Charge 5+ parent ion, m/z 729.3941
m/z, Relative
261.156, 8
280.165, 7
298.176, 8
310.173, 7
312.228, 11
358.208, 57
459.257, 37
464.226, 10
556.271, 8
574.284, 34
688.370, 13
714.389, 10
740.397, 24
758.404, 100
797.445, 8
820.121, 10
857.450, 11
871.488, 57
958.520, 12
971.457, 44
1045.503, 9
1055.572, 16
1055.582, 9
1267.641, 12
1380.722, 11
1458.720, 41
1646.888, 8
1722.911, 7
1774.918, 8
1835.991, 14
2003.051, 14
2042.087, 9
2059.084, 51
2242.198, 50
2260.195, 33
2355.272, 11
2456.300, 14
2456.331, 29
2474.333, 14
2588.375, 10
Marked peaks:
y2: 261.156
y3: 358.208
y4: 459.257
y5: 574.284
y7: 758.404
y8: 871.488
y9: 958.520
y10: 1055.572
y20+++: 688.370
b8: 971.457
b11: 1267.641
b12: 1380.722
b13++: 740.397
b16: 1722.911
b17: 1835.991
b21: 2260.195
b23: 2474.333
b24: 2588.375
y5-H2O: 556.271
b4-H2O: 464.226
b19-H2O: 2042.087
b21-H2O: 2242.198
b22-H2O: 2355.272
b23-H2O: 2456.331
PSL-H2O internal: 280.165
PSL internal: 298.176
Proposed sequence: [Acetyl]-SSKHFLNDPAKLVTAALHSVTLTNPSLALDTPNK - near certain, 99%
Modified residues: acetylation on the N-terminus | Formula: C162H264N44O51 | Monoisotopic mass: 3641.9417 Da | Precursor error: -2.1 ppm | Intensity explained: 75% | Backbone bonds with an ion: 17 of 33 | Neutral mass: 3641.934 Da | Order not fixed by the main ion series: S1-D8, P9-K11, H18-T21, L22-T23, A28-L29, N33-K34

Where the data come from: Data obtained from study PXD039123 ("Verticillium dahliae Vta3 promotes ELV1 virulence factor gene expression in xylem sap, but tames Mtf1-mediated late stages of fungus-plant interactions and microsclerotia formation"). Sample origin: Verticillium dahliae JR2. Sample conditions: strain: JR2; material: mycelium; medium: potato dextrose medium; time: 5 days growth; extract: GFP-Trap pull-down eluate. Proteolytic enzyme: trypsin. Acquired on Q Exactive HF. Processing: isotope clusters collapsed and converted to charge 1; other peaks left as measured.